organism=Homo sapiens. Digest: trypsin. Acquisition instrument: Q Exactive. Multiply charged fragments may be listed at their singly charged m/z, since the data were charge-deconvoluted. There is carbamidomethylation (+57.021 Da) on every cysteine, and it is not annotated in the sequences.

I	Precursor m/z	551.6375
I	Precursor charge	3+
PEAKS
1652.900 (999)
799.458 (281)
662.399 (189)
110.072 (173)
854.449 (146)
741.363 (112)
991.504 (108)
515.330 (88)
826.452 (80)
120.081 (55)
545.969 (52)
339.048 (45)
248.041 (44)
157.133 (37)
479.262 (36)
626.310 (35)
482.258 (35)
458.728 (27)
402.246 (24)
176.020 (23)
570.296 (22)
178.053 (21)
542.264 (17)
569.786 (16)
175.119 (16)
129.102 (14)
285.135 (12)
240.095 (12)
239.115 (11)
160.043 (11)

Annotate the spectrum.
ion	m/z
y1	175.119
y3	402.246
y4	515.330
y5	662.399
y6	799.458
b5	570.296
b7	741.363
b8	854.449
b9	991.504
b10^2	569.786
a8	826.452
precursor	1652.900
HF internal	285.135
immonium H	110.072
immonium F	120.081

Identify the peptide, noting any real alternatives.
  IRNGENGIHFLLNR: 99%

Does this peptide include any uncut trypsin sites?
Yes, 1; the enzyme did not cut after R2.

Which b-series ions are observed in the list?
b5, b7, b8, b9 and b10.